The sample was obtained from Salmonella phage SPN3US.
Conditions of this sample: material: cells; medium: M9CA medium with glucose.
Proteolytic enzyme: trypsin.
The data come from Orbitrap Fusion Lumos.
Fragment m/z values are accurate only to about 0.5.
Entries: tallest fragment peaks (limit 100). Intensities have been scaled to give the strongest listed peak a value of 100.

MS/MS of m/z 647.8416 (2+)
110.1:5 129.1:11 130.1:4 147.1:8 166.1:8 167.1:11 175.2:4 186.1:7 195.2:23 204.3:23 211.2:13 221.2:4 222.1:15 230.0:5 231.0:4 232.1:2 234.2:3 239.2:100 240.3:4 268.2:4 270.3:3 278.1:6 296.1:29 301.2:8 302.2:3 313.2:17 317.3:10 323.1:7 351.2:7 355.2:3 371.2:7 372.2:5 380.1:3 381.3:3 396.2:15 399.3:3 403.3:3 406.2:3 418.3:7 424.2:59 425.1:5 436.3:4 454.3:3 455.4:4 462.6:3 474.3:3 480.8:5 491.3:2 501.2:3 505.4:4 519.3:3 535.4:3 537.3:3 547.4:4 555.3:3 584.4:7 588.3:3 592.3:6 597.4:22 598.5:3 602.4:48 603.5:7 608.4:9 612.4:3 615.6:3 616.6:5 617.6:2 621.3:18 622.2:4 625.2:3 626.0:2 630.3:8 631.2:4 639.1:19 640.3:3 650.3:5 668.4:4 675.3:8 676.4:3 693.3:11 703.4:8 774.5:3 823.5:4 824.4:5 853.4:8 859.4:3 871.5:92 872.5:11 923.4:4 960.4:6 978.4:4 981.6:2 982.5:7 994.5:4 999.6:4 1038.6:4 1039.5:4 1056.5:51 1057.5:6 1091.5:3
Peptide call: THGQPATPSTLGK [high, 99%]
PTMs: none
Calculated monoisotopic mass: 1293.6677 Da
Intensity explained: 70%
Cleavages seen: 12 of 12
Measured neutral mass: 1293.669 Da
Peak labels: 239.2 -> b2, 871.5 -> y9, 424.2 -> b4, 1056.5 -> y11, 602.4 -> y6, 296.1 -> b3, 204.3 -> y2, 597.4 -> y12^2+, 639.1 -> precursor-18^2+, 396.2 -> a4, 222.1 -> b2-17, 211.2 -> a2, 129.1 -> y1-18, 693.3 -> b7, 872.5 -> y9 isotope, 317.3 -> y3, 703.4 -> y7, 675.3 -> b7-18, 853.4 -> y9-18, 147.1 -> y1, 418.3 -> y4, 186.1 -> y2-18, 584.4 -> y6-18, 603.5 -> y6 isotope, 982.5 -> y10-17, 1057.5 -> y11 isotope, 960.4 -> b10-18, 278.1 -> b3-18, 592.3 -> b6, 110.1 -> imm H, 425.1 -> b4 isotope, 978.4 -> b10, 1038.6 -> y11-18, 268.2 -> a3, 999.6 -> y10, 505.4 -> y5, 1091.5 -> b11, 774.5 -> y8, 406.2 -> b4-18, 859.4 -> b9-18, 981.6 -> y10-18